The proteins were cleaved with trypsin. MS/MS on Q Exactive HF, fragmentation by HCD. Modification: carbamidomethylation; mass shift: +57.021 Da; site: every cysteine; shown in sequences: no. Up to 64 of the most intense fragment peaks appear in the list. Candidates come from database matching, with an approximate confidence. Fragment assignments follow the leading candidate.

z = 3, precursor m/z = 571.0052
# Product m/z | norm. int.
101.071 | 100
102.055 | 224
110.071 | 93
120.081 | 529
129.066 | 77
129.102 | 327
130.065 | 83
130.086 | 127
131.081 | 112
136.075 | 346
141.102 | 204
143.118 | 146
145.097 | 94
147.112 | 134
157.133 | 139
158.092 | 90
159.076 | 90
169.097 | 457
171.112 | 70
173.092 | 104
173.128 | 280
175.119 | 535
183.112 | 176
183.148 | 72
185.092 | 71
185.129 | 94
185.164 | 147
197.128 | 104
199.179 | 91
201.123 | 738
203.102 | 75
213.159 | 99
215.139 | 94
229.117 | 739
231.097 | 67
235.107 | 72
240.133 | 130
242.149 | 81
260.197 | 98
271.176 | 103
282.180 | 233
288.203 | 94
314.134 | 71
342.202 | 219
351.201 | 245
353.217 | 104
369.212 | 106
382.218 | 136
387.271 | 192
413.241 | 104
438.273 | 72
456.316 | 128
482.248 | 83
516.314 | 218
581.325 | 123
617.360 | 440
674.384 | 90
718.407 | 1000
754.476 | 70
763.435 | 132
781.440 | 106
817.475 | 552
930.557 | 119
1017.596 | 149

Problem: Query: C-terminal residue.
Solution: R, arginine.

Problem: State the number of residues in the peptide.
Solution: Length: 16 residues.

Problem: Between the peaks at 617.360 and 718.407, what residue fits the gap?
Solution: Observed 101.047, residue mass 101.048, matched to threonine (T).

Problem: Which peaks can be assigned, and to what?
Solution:
  175.12 y(1) +R
  288.20 y(2) +L
  387.27 y(3) +V
  516.31 y(4) +E
  617.36 y(5) +T
  718.41 y(6) +T
  817.48 y(7) +V
  930.56 y(8) +L
  1017.60 y(9) +S
  229.12 b(2) +VE
  342.20 b(3) +I
  413.24 b(4) +A
  581.33 b(6) +PA
  781.44 b(8) +LS
  158.09 y(1)-NH3
  271.18 y(2)-NH3
  763.44 b(8)-H2O
  201.12 a(2)
  141.10 internal AP-CO
  157.13 internal IA-CO
  169.10 internal AP
  185.09 internal TT-H2O
  185.13 internal IA
  185.16 internal LV-CO
  203.10 internal TT
  213.16 internal LV
  231.10 internal TE
  240.13 internal APA
  282.18 internal IAP
  353.22 internal IAPA
  369.21 internal PALS
  102.06 imm E

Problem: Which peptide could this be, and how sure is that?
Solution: VEIAPALSLVTTEVLR
Reliability: 0.99